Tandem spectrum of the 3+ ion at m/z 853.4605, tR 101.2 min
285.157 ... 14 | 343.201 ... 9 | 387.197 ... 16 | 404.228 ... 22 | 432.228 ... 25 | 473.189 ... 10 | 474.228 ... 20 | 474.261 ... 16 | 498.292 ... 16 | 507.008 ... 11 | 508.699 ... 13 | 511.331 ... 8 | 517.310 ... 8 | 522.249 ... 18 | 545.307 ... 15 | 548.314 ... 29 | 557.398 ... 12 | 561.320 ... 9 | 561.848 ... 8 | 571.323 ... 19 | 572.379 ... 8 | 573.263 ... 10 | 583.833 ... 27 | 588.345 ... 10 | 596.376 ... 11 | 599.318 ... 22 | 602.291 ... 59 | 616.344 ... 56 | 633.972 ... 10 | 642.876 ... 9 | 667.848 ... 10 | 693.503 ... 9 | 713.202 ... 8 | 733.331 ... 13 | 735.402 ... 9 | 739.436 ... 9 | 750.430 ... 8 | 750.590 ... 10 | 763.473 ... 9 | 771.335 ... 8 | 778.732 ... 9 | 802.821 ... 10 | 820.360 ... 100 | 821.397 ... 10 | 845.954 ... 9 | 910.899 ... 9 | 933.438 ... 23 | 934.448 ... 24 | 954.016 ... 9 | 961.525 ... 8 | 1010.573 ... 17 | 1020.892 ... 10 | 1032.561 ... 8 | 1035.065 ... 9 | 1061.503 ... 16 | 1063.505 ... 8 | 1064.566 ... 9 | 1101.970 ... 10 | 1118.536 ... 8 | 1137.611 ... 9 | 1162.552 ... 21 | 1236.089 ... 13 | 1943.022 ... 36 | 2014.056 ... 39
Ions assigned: 387.197 = y3 +PDR, 474.228 = y4 +S, 602.291 = y6 +GA, 733.331 = y7 +M, 820.360 = y8 +S, 933.438 = y9 +L, 1061.503 = y10 +Q, 1162.552 = y11 +T, 1943.022 = y19, 2014.056 = y20 +A, 1137.611 = y22(2+) +FL, 285.157 = b3 +ANV, 432.228 = b4 +F, 545.307 = b5 +L, 616.344 = b6 +A, 522.249 = y10-18(2+), 573.263 = y11-17(2+), 599.318 = b6-17, 404.228 = a4, 517.310 = a5, 498.292 = internal-PISIS, 934.448 = y9 iso1
Sequence: ANVFLAPISISAVLTQLSMGASPDR
Match confidence: 99%
Chemical formula: C113H188N30O35S
Intensity explained: 56%
Bond coverage: 12 of 24
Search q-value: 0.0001
Protein: Serpin domain-containing protein (A0A8C7S5F6)
Location: 66-90
Neutral mass: 2557.360 Da
Order not shown by the fragments: A1-V3, P7-L14, G20-A21, P23-R25

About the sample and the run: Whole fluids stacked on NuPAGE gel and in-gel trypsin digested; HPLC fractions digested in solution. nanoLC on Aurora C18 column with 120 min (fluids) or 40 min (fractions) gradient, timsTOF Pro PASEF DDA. The protease here was trypsin. Instrument of acquisition: timsTOF Pro.